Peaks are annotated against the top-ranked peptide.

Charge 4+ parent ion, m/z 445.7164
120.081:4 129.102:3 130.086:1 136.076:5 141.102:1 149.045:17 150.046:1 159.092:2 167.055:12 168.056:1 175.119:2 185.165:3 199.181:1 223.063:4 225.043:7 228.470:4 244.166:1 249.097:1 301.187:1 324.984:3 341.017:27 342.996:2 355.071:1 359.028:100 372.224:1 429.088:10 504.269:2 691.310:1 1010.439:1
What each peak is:
244.166	y2 +PK
301.187	y3 +G
372.224	y4 +A
691.310	y13++
129.102	y1-H2O
130.086	y1-NH3
185.165	a2
136.076	immonium Y
159.092	immonium W
Candidates, best first:
* VIWAYHHEDAGEAGPK - fairly confident, 90%
Formula: C81H114N22O24
Calculated mass: 1778.8376 Da
Precursor error: -0.6 ppm
Matched intensity: 9%
Bond coverage: 4 of 15
Protein: DBH-like monooxygenase protein 1 (MOXD1, Q6UVY6)
Observed mass: 1778.836 Da
Residues whose order the peaks leave open: V1-W3, A4-E12, P15-K16

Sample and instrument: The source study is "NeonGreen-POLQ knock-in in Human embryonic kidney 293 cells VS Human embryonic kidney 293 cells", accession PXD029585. Organism of origin: Homo sapiens. Recorded for this sample: strain: HEK-293T; material: nuclear extract; extract: mNeonGreen-Trap immunoprecipitation. Peptides were generated by digestion with trypsin. Which instrument and fragmentation? Orbitrap Exploris 480 and HCD.